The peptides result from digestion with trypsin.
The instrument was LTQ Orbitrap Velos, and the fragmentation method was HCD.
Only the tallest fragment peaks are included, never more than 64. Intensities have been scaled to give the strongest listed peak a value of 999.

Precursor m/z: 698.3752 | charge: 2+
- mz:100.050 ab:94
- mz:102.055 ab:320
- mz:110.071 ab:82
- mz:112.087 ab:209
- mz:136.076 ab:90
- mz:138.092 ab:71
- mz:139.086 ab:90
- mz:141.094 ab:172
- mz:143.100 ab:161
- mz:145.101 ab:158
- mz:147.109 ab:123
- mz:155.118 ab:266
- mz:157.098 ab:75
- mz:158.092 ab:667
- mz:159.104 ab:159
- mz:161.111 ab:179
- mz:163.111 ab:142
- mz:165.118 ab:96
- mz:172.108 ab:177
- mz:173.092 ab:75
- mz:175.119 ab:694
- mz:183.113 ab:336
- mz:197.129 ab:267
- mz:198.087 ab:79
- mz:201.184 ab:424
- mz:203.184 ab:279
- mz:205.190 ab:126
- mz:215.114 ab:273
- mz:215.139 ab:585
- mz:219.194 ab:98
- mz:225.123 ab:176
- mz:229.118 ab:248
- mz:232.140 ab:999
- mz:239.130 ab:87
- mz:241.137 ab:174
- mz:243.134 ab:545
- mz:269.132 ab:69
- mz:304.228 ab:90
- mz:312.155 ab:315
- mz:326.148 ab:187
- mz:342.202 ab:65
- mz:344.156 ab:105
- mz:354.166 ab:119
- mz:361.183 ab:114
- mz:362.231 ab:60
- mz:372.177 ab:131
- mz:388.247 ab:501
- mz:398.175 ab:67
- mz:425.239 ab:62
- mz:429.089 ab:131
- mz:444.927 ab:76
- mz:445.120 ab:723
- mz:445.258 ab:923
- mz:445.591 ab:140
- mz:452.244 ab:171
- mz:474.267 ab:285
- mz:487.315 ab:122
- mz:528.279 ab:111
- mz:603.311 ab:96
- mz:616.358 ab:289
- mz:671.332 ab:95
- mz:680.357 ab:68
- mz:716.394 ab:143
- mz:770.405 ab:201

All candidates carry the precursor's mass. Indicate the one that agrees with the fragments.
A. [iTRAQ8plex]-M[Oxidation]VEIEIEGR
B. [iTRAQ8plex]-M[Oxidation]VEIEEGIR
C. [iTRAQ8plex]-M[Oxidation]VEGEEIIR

Candidate A, [iTRAQ8plex]-M[Oxidation]VEIEIEGR. Number of matched b and y ions: 8 for A, 6 for B and 4 for C.

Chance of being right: 0.99
What each peak is: {"102.055": "imm E", "112.087": "imm R-17", "158.092": "y1-17", "175.119": "y1", "215.114": "y2-17", "232.140": "y2", "342.202": "VEI internal", "344.156": "y3-17", "354.166": "EIE-18 internal", "361.183": "y3", "372.177": "EIE internal", "452.244": "b1", "474.267": "y4", "487.315": "b2-64", "603.311": "y5", "616.358": "b3-64", "680.357": "b3", "716.394": "y6"}